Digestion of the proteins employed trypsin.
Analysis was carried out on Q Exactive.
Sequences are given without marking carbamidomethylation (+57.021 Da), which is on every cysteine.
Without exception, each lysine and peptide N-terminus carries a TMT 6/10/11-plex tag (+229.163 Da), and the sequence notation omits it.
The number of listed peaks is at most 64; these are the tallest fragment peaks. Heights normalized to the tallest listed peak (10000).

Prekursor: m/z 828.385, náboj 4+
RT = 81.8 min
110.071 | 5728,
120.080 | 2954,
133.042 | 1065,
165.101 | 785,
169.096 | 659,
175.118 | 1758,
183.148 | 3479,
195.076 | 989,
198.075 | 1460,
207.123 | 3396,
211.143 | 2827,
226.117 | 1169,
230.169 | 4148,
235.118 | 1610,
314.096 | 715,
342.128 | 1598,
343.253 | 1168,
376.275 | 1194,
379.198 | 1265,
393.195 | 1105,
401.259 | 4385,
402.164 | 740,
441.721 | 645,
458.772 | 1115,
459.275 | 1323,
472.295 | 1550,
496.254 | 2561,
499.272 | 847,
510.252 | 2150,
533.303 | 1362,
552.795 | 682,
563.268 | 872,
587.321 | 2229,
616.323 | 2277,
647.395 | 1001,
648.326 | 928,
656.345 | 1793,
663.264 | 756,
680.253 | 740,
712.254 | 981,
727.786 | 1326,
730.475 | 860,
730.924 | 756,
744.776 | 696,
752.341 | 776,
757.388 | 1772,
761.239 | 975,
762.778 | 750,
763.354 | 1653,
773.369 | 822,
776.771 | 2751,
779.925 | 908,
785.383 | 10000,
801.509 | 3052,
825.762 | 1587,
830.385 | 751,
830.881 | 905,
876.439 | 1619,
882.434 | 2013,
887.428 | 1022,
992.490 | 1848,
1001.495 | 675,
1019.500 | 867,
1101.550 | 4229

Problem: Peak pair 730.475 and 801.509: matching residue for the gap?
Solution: The distance between the peaks is 71.034, which fits the residue mass of alanine (A), 71.037.

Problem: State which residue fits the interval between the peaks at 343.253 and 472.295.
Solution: The separation is 129.042, consistent with glutamate (E) at residue mass 129.043.

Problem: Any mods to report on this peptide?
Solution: Yes. Modification list: phosphorylation on S4 and phosphorylation on T14.

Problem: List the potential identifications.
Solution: IEDS[+79.9663]EPHIPLIDDT[+79.9663]DAEDDAPTKR
ID confidence: firm
Alternatives: n/a

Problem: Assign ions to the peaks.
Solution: 785.383 [b5-H3PO4] | 110.071 [H immonium] | 401.259 [y5++] | 230.169 [tag ion] | 801.509 [y5] | 616.323 [y9++] | 587.321 [b3] | 510.252 [b7-H3PO4++] | 882.434 [b6-H3PO4] | 656.345 [b4-H3PO4] | 175.118 [y1] | 472.295 [b2] | 343.253 [b1] | 458.772 [y6++] | 830.881 [y13-H3PO4++ M+1] | 1019.500 [b7-H3PO4] | 730.475 [y4] | 830.385 [y13-H3PO4++]

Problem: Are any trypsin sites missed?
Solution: missed=1; after K23.

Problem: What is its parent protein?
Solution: Plasma membrane calcium-transporting ATPase 1 (ATP2B1, P20020), residues 1152 to 1175.

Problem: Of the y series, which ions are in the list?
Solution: y1, y4, y5, y6 and y9.

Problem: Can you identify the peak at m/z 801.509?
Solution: The peak at m/z 801.509 is assigned to y5, which represents the last 5 residues (APTKR), charge 1+.